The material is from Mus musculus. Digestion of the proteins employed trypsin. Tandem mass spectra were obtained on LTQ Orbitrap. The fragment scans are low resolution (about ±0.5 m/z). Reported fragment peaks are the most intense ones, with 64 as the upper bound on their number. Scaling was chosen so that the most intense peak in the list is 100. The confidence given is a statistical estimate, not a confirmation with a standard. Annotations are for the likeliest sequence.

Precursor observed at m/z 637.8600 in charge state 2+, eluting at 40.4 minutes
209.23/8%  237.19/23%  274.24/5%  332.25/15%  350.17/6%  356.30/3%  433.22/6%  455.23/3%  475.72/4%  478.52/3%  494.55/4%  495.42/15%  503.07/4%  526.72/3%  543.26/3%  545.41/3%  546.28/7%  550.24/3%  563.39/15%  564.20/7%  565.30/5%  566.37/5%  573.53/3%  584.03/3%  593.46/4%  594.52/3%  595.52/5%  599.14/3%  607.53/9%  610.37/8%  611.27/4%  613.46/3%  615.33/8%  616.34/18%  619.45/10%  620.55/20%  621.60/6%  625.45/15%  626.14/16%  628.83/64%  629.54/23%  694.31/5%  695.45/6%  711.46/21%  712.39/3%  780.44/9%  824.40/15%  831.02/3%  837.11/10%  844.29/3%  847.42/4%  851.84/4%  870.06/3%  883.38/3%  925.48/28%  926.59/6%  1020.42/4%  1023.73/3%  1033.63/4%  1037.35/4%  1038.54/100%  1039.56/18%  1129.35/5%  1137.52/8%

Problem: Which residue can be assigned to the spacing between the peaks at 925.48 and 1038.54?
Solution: The gap is 113.06, which matches leucine or isoleucine (L/I), residue mass 113.08.

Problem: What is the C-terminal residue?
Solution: R, that is, arginine.

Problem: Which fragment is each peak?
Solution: 495.42 (y4); 610.37 (y5 +D); 711.46 (y6 +T); 356.30 (y6 2+); 824.40 (y7 +L); 925.48 (y8 +T); 1038.54 (y9 +L); 1137.52 (y10 +V); 237.19 (b2 +HV); 780.44 (b7); 694.31 (y6-NH3); 332.25 (b3-H2O); 433.22 (b4-H2O); 546.28 (b5-H2O); 209.23 (a2); 628.83 (p-H2O 2+); 611.27 (y5 M+1); 712.39 (y6 M+1); 926.59 (y8 M+1); 1039.56 (y9 M+1)

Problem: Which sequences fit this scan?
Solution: HVLTLTDQVSR(+6.02) [99%]